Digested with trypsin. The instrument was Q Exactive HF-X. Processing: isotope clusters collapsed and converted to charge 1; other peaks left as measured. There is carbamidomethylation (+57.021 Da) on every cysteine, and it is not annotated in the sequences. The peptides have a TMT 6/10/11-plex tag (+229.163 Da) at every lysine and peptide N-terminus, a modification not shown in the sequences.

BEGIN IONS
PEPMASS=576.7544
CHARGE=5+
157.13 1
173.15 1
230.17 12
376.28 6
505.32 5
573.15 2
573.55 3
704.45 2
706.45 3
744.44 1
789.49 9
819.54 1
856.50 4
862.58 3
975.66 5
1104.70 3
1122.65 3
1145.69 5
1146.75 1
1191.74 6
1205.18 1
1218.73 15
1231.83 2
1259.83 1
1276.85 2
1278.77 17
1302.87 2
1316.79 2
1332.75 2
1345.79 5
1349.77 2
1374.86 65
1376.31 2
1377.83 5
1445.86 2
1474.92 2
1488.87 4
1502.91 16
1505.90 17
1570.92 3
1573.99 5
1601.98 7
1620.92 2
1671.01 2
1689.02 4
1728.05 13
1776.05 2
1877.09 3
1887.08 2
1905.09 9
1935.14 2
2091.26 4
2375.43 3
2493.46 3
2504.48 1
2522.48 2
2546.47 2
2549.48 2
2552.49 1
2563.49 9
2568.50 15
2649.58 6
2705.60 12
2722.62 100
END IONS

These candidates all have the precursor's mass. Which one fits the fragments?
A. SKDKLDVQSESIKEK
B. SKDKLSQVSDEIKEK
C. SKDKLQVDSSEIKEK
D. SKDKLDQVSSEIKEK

SKDKLDQVSSEIKEK, listed as D. Count the b and y ions that match: 18 for A, 16 for B, 18 for C and 22 for D.

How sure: 0.99
Identified fragments: y1 (376.28) | y2 (505.32) | y3 (862.58) | y4 (975.66) | y5 (1104.70) | y6 (1191.74) | y7 (1278.77) | y8 (1377.83) | y9 (1505.90) | y10 (1620.92) | y12 (2091.26) | b3 (789.49) | b4 (1146.75) | b5 (1259.83) | b6 (1374.86) | b7 (1502.91) | b8 (1601.98) | b9 (1689.02) | b10 (1776.05) | b11 (1905.09) | b13 (2375.43) | b14 (2504.48) | y9-17 (1488.87) | y9-18^2 (744.44) | b9-18 (1671.01) | b11-18 (1887.08) | a5 (1231.83) | a7 (1474.92) | a8 (1573.99) | a11 (1877.09) | prec-18^5 (573.15) | cleaved tag (230.17)